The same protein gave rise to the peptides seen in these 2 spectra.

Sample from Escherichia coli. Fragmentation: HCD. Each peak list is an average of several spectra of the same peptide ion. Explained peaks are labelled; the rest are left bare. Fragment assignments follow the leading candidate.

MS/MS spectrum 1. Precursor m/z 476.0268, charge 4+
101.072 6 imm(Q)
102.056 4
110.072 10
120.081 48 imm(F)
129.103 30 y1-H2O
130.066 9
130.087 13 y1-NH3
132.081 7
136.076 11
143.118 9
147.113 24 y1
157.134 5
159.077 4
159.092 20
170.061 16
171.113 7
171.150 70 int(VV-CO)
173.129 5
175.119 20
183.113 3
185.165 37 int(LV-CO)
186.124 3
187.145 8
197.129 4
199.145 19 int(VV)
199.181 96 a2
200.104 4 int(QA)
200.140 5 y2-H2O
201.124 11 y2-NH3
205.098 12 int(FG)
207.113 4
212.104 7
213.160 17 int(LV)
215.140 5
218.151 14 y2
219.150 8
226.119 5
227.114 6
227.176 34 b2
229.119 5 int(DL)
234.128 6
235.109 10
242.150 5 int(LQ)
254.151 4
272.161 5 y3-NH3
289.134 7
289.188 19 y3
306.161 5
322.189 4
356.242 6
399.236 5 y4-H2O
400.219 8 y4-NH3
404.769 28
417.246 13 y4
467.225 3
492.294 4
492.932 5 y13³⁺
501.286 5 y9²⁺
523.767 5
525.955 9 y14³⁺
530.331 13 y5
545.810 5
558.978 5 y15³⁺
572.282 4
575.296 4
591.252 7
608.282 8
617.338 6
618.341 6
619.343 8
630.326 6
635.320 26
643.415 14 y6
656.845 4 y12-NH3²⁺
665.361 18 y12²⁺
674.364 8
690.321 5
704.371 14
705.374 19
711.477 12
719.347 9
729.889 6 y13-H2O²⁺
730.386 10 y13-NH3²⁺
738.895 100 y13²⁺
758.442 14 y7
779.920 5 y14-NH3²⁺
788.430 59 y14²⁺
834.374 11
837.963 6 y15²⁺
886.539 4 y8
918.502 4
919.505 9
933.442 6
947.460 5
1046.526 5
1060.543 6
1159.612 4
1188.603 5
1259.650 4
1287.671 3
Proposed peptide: LLVVFGRDDKDLLQAAK, firm, 99%

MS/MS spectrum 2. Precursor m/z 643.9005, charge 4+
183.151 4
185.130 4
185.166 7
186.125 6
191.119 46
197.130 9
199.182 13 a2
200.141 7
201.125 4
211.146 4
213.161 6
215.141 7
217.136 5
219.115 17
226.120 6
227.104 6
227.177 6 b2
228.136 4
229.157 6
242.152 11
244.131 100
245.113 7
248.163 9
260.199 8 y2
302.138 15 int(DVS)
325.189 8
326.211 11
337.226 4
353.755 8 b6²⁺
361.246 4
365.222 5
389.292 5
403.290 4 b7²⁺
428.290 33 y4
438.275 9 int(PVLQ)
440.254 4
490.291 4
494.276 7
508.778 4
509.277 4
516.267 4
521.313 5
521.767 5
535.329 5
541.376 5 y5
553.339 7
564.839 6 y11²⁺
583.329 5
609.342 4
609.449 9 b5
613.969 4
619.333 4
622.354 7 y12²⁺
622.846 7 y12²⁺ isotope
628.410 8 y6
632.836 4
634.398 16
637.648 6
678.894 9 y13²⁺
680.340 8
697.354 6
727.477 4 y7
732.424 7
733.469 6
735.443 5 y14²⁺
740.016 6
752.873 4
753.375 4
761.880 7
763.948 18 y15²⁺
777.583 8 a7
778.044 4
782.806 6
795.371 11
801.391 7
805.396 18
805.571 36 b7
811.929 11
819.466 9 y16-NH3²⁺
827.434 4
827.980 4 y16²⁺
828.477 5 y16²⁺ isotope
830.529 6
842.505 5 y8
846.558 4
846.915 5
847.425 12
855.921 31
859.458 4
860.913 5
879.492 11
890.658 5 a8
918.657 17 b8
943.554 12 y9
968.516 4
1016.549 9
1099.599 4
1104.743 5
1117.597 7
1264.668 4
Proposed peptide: LLLRIPVLQGLLDGKTDVSIPALK, firm, 99%

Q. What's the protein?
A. Cyclic di-GMP-binding protein (bcsB, P37652).

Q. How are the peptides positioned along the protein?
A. LLVVFGRDDKDLLQAAK (314-330), LLLRIPVLQGLLDGKTDVSIPALK (452-475).

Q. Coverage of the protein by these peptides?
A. They account for 41 of the protein's 779 residues (5%).